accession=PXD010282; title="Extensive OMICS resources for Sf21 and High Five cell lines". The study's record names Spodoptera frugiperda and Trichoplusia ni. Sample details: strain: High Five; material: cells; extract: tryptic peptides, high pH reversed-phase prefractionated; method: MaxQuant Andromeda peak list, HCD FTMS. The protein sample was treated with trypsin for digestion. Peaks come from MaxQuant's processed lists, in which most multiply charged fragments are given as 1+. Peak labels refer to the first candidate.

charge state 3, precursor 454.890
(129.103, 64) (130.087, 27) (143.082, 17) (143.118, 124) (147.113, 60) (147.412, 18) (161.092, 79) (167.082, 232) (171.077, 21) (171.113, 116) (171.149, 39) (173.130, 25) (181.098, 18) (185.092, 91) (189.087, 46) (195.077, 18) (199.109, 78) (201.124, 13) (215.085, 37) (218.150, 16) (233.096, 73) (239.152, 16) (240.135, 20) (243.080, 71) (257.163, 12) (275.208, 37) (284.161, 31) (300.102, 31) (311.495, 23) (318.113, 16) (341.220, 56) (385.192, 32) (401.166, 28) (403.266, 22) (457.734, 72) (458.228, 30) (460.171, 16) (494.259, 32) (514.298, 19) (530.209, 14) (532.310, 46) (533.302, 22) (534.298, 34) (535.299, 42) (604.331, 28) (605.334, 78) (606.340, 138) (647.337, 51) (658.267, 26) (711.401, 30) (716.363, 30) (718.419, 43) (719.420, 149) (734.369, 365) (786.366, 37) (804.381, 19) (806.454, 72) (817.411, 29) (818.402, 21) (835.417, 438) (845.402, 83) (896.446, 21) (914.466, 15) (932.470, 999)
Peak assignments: 147.11 -> y1; 275.21 -> y2; 403.27 -> y3; 532.31 -> y4; 647.34 -> y5; 734.37 -> y6; 835.42 -> y7; 932.47 -> y8; 318.11 -> b3; 129.10 -> y1-H2O; 130.09 -> y1-NH3; 514.30 -> y4-H2O; 716.36 -> y6-H2O; 817.41 -> y7-H2O; 914.47 -> y8-H2O; 457.73 -> y8-H2O++; 458.23 -> y8-NH3++; 243.08 -> b2-H2O; 300.10 -> b3-H2O; 233.10 -> a2; 143.12 -> internal GL-CO; 161.09 -> internal TS-CO; 171.08 -> internal TS-H2O; 171.11 -> internal GL; 181.10 -> internal PT-H2O; 189.09 -> internal TS; 199.11 -> internal PT; 257.16 -> internal QK; 401.17 -> internal PTSD; 460.17 -> internal SDEQ; 530.21 -> internal PTSDE; 658.27 -> internal PTSDEQ
Peptide: EMGLPTSDEQKK
Chance of being right: 99%
Calculated monoisotopic mass: 1361.6497 Da; Explained intensity: 67%; Bonds covered: 9 of 11; Neutral mass: 1361.648 Da